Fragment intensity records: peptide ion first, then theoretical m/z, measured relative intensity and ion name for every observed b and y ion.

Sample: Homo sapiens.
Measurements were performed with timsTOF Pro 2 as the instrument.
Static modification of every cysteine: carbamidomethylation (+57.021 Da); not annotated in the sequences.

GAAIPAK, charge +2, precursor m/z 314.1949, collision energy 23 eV
218.150  631 = y2
315.203  999 = y3
428.287  193 = y4
499.324  105 = y5
570.361  96 = y6

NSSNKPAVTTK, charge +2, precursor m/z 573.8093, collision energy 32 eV
349.208  470 = y3
519.314  705 = y5
616.366  940 = y6
744.461  999 = y7
945.536  823 = y9

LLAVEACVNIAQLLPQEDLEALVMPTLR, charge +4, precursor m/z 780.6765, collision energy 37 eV
227.175  378 = b2
397.281  891 = b4
486.303  135 = y4
597.361  594 = b6
617.344  999 = y5
716.412  351 = y6

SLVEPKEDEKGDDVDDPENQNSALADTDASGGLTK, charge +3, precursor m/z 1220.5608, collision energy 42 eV
633.357  999 = y7
828.884  317 = b15^2
849.431  280 = y9
944.948  731 = y19^2
1109.509  353 = y22^2
1406.126  987 = b26^2
1616.224  426 = y31^2
1656.760  329 = b15

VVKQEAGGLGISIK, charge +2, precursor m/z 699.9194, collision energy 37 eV
347.229  735 = y3
455.298  641 = b4
517.334  471 = y5
655.377  565 = b6
744.461  999 = y8
815.499  961 = y9
944.541  735 = y10
1072.600  622 = y11
1252.726  264 = b13

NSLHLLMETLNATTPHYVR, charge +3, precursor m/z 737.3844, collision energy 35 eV
336.185  446 = y5^2
452.225  675 = b4
520.266  540 = b9^2
529.773  729 = y9^2
565.309  999 = b5
574.310  203 = y4
671.362  945 = y5
678.393  283 = b6
772.410  985 = y6
823.422  594 = y14^2
873.458  580 = y7
938.476  149 = b8
944.495  364 = y8
948.493  472 = y16^2
1048.552  635 = y18^2
1152.608  135 = b10

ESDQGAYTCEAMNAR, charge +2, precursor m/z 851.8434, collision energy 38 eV
332.109  502 = b3
360.199  882 = y3
460.167  208 = b4
491.239  460 = y4
517.189  276 = b5
562.277  760 = y5
588.226  129 = b6
691.319  539 = y6
751.289  172 = b7
851.350  558 = y7
852.337  576 = b8
952.398  999 = y8
1012.368  129 = b9
1115.461  264 = y9
1141.410  319 = b10
1186.498  380 = y10
1212.447  159 = b11
1243.519  435 = y11
1371.578  239 = y12
1528.568  153 = b14

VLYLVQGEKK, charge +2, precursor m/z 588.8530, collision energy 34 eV
376.223  378 = b3
404.250  116 = y3
461.272  669 = y4
489.307  369 = b4
589.330  999 = y5
688.399  892 = y6
773.456  107 = b7
801.483  747 = y7
964.546  582 = y8
1077.630  378 = y9

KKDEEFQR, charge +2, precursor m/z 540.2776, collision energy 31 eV
450.246  758 = y3
579.289  982 = y4
630.309  930 = b5
708.331  999 = y5
823.358  879 = y6
951.453  190 = y7